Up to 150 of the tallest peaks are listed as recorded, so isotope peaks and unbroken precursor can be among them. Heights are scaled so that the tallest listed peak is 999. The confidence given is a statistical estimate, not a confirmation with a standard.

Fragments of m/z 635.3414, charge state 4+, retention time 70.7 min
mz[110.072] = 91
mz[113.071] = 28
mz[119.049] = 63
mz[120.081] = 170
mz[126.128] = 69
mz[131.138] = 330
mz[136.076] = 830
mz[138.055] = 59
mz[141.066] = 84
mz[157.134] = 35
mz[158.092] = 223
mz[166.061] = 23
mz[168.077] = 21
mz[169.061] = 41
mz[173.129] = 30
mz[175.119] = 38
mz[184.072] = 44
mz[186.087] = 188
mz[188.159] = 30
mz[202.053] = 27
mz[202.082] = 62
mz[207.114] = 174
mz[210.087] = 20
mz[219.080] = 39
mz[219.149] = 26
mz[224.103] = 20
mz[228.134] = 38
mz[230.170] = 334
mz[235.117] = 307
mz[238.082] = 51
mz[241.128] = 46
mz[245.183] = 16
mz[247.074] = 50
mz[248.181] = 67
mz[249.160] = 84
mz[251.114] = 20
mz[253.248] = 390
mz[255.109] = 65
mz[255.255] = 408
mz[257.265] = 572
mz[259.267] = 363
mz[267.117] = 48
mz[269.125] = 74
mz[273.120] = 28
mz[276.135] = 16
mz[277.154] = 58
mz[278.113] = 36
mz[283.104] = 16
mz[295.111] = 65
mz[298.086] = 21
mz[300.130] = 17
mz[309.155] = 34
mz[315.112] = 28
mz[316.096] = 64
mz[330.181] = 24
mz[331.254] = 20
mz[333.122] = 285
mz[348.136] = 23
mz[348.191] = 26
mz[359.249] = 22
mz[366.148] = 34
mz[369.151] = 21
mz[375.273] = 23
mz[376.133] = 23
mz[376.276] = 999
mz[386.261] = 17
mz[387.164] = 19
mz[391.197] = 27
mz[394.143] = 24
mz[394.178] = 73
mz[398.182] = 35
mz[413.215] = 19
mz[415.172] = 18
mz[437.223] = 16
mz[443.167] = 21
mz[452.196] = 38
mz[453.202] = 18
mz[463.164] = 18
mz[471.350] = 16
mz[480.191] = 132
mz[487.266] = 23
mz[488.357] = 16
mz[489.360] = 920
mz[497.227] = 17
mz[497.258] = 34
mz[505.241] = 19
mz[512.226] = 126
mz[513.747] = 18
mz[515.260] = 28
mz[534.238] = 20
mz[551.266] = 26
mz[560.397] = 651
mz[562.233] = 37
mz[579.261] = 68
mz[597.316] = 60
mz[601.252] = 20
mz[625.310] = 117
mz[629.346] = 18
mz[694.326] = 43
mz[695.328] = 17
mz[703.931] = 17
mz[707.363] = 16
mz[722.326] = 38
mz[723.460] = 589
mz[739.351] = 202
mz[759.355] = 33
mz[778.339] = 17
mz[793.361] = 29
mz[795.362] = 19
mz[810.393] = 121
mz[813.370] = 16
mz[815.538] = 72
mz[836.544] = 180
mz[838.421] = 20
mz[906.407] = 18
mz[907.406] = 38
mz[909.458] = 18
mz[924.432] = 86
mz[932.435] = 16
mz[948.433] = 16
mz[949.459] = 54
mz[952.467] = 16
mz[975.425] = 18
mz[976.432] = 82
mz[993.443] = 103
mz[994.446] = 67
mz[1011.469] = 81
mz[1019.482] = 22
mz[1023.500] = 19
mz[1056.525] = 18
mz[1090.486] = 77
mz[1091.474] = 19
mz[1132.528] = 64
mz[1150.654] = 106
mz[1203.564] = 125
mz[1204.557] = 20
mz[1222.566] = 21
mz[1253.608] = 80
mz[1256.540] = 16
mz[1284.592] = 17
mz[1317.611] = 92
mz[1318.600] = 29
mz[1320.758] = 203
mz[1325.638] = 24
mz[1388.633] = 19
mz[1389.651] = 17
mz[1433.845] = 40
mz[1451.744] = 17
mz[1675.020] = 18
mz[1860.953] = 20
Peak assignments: [(376.276, "y1+"), (489.360, "y2+"), (136.076, "immonium Y"), (560.397, "y3+"), (723.460, "y4+"), (230.170, "cleaved tag"), (131.138, "reporter"), (235.117, "PH internal"), (333.122, "b3+"), (158.092, "a2+"), (739.351, "PHYNLN internal"), (186.087, "b2+"), (836.544, "y5+"), (120.081, "immonium F"), (480.191, "b4+"), (512.226, "PHYN internal"), (1203.564, "b10+"), (625.310, "PHYNL internal"), (1317.611, "b11+"), (110.072, "immonium H"), (249.160, "IY-CO internal"), (976.432, "b8+"), (1253.608, "b11-CH4SO+"), (1090.486, "b9+"), (269.125, "b3-CH4SO+"), (394.178, "M[Oxidation]FV internal"), (126.128, "reporter"), (579.261, "b5+"), (295.111, "M[Oxidation]F internal"), (255.109, "ANS-H2O internal"), (316.096, "b3-NH3+"), (202.082, "NS internal"), (277.154, "IY internal"), (267.117, "M[Oxidation]F-CO internal"), (184.072, "NS-H2O internal"), (169.061, "b2-NH3+"), (219.080, "AM[Oxidation] internal"), (228.134, "NL internal"), (452.196, "a4+"), (562.233, "b5-NH3+"), (278.113, "YN internal"), (398.182, "b7-H2O++"), (366.148, "AM[Oxidation]F internal"), (315.112, "b3-H2O+"), (273.120, "ANS internal"), (515.260, "b5-CH4SO+"), (391.197, "YNL internal"), (348.191, "IYA internal"), (551.266, "a5+"), (359.249, "y1-NH3+"), (168.077, "b2-H2O+"), (1204.557, "b10+ isotope"), (795.362, "b14++"), (387.164, "NANS internal"), (413.215, "NLNA internal"), (1388.633, "b12+"), (505.241, "YNLN internal"), (415.172, "HYN internal"), (453.202, "a4+ isotope"), (463.164, "b4-NH3+"), (300.130, "NAN internal"), (245.183, "y2++"), (813.370, "b7+"), (471.350, "y2-H2O+"), (948.433, "a8+")]
Sequence: NAM[Oxidation]FVPHYNLNANSIIYALK[TMT6plex]
Conf.: secure, 99%
Modified residues: oxidation on M3 and a TMT 6/10/11-plex tag on K20
Theoretical neutral mass: 2537.3304 Da
Matched intensity: 65%
Bond coverage: 16 of 19
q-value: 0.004
Precursor neutral mass: 2537.336 Da
Order not fixed by the main ion series: N1-A2, P6-H7, N13-S14

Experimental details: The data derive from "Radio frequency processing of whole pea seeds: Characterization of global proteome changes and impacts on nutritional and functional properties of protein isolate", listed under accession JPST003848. Sample organism: Lathyrus oleraceus subsp. oleraceus. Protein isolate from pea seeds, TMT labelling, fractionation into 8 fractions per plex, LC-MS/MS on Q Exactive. The sample: material: seed protein isolate. Digestion enzyme: trypsin. Tandem mass spectra were obtained on Q Exactive.